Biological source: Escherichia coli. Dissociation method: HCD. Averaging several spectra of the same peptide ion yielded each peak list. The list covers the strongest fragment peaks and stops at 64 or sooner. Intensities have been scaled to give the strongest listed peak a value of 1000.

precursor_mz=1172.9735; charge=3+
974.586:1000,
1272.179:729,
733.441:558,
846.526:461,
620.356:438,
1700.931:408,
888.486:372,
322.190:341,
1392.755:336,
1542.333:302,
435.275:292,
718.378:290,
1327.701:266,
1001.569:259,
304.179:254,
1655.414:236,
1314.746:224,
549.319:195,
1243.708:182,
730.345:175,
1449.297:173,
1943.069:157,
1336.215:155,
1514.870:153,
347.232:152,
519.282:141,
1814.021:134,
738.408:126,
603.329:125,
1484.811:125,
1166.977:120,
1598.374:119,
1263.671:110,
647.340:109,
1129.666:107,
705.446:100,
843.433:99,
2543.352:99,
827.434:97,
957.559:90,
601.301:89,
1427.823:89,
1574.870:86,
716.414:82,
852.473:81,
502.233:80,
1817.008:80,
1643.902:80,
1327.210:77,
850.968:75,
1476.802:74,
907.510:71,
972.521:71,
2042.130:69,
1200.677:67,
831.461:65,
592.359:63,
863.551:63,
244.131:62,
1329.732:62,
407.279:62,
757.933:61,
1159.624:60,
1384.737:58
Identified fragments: 347.232 = y3 +TVK | 519.282 = y5 +GD | 647.340 = y6 +Q | 718.378 = y7 +A | 831.461 = y8 +I | 888.486 = y9 +G | 1001.569 = y10 +L | 1129.666 = y11 +K | 1243.708 = y12 +N | 1314.746 = y13 +A | 1427.823 = y14 +L | 1514.870 = y15 +S | 757.933 = y15^2 | 1643.902 = y16 +E | 1700.931 = y17 +G | 850.968 = y17^2 | 1814.021 = y18 +I | 907.510 = y18^2 | 1943.069 = y19 +E | 2042.130 = y20 +V | 2543.352 = y24 | 1272.179 = y24^2 | 1336.215 = y25^2 +Q | 1392.755 = y26^2 +L | 1449.297 = y27^2 +I | 1484.811 = y28^2 +A | 1598.374 = y30^2 +LN | 322.190 = b3 +HAL | 435.275 = b4 +L | 549.319 = b5 +N | 620.356 = b6 +A | 733.441 = b7 +I | 846.526 = b8 +L | 974.586 = b9 +Q | 1200.677 = b11 +PE | 738.408 = b13^2 +QF | 1574.870 = b14 +V | 852.473 = b15^2 +E | 1817.008 = b16 +I | 1263.671 = y24-NH3^2 | 1327.210 = y25-H2O^2 | 1327.701 = y25-NH3^2 | 304.179 = b3-H2O | 603.329 = b6-NH3 | 716.414 = b7-NH3 | 957.559 = b9-NH3 | 407.279 = a4 | 592.359 = a6 | 705.446 = a7 | 1166.977 = p-H2O^3 | 502.233 = int. PEQF | 601.301 = int. PEQFV | 730.345 = int. PEQFVE
Sequences that fit:
  HALLNAILQPEQFVEIGESLANKLGIAQGDTVK - very strong
Modified residues: none; Theoretical neutral mass: 3515.8988 Da; Intensity explained: 90%; Cleavages seen: 25 of 32; From protein: Formate dehydrogenase-O major subunit (fdoG, P32176); Residues: 908-940; Taxon: Escherichia coli; Order taken from the database: H1-L3, P10-E11, Q12-F13, G29-D30, T31-K33